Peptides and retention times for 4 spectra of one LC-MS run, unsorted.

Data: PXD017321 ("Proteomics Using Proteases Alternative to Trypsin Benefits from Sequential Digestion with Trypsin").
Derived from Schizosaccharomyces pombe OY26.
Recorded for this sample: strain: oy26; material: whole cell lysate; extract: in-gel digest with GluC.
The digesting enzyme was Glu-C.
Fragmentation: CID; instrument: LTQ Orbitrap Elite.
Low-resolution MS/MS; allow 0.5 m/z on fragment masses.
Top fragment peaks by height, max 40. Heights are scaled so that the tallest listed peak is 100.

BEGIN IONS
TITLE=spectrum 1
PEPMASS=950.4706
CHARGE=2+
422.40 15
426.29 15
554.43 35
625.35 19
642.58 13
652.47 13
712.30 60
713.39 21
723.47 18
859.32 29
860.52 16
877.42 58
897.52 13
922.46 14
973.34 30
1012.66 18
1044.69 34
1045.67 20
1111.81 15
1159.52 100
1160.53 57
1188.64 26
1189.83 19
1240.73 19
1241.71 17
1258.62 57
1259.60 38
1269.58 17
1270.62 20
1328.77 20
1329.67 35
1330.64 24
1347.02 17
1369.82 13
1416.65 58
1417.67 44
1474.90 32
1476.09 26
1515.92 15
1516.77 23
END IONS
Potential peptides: {"LASIVSAVDANFSAKYDE": "99%"}
Annotation:
mz,ion
426.29,y3
554.43,y4
625.35,y5
642.58,b7
712.30,y6
713.39,y6 iso1
723.47,b8-H2O
859.32,y7
973.34,y8
1044.69,y9
1045.67,y9 iso1
1159.52,y10
1160.53,y10 iso1
1188.64,b12
1189.83,b12 iso1
1258.62,y11
1259.60,y11 iso1
1328.77,b14-H2O
1329.67,y12
1330.64,y12 iso1
1416.65,y13
1417.67,y13 iso1
1474.90,b15
1476.09,b15 iso1
1515.92,y14
RT (min): 100.1

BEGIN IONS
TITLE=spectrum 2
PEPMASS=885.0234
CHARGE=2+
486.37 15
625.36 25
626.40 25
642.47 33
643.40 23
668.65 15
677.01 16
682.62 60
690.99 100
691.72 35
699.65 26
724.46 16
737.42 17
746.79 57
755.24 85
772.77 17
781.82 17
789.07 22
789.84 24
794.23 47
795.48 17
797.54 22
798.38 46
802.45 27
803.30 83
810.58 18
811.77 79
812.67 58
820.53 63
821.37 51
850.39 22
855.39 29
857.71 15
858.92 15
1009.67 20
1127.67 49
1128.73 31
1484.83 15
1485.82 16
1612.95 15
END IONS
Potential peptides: {"RKSAAKPVGRTVEKLE": "99%"}
Annotation:
mz,ion
486.37,a5
625.36,b6-NH3
626.40,b12 2+
642.47,b6
690.99,b13 2+
699.65,y13 2+
755.24,b14 2+
810.58,a8
811.77,b15 2+
820.53,b8-H2O
1127.67,y10
1128.73,y10 iso1
1484.83,y14
1485.82,y14 iso1
1612.95,y15
RT (min): 33.2

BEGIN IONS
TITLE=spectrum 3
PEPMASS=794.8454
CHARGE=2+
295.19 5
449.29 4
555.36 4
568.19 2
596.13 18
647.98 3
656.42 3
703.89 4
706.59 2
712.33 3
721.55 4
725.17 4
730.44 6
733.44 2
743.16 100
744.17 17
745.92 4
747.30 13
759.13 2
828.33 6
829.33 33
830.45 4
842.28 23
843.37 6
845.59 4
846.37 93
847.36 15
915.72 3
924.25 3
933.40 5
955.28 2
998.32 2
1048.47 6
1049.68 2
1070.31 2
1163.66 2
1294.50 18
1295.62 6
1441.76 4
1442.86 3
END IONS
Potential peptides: {"IYQNDLVSDDMFE": "99%"}
Annotation:
mz,ion
295.19,y2
725.17,y6-H2O
743.16,y6
744.17,y6 iso1
747.30,b6
828.33,b7-H2O
829.33,b7-NH3
830.45,b7-NH3 iso1
842.28,y7
843.37,y7 iso1
846.37,b7
847.36,b7 iso1
933.40,b8
955.28,y8
1048.47,b9
1070.31,y9
1294.50,b11
1295.62,b11 iso1
RT (min): 110.3

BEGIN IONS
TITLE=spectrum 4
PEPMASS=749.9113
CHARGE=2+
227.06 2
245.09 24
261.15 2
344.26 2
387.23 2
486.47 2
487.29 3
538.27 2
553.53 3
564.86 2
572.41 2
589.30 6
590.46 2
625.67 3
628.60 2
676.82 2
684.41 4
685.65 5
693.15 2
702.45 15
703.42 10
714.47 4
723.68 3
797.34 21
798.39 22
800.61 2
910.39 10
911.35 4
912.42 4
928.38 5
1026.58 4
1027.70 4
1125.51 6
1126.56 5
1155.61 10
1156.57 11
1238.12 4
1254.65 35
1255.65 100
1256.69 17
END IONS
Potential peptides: {"FLLSQLPQVEVPE": "99%"}
Annotation:
mz,ion
227.06,y2-H2O
245.09,y2
261.15,b2
344.26,y3
589.30,b5
590.46,b5 iso1
684.41,b6-H2O
702.45,b6
797.34,y7
910.39,y8
911.35,y8 iso1
1026.58,b9
1125.51,y10
1126.56,y10 iso1
1155.61,b10
1254.65,b11
RT (min): 123.9